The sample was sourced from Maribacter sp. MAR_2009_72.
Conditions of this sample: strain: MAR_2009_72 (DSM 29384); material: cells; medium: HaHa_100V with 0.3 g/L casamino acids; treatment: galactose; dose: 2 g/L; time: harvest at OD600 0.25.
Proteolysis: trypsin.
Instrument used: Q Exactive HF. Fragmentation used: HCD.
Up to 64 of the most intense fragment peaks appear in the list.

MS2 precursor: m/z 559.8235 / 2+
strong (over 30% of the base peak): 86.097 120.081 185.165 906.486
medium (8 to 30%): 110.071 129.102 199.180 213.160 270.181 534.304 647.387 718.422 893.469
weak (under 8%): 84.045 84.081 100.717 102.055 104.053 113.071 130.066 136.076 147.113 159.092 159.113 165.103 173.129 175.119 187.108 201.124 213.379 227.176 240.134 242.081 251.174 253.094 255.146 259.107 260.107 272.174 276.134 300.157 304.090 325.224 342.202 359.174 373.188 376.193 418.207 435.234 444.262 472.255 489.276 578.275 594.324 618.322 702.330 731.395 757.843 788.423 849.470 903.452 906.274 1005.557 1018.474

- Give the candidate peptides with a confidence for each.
  IVGMALVYPR
Chance of being right: 99%
Next best: none

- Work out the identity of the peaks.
  m/z 175.119: y1
m/z 272.174: y2
m/z 435.234: y3
m/z 534.304: y4
m/z 647.387: y5
m/z 718.422: y6
m/z 849.470: y7
m/z 906.486: y8
m/z 1005.557: y9
m/z 213.160: b2
m/z 270.181: b3
m/z 472.255: b5
m/z 255.146: y2-NH3
m/z 418.207: y3-NH3
m/z 185.165: a2
m/z 444.262: a5
m/z 260.107: internal GMA
m/z 359.174: internal VGMA
m/z 373.188: internal GMAL
m/z 86.097: L/I immonium
m/z 104.053: M immonium
m/z 136.076: Y immonium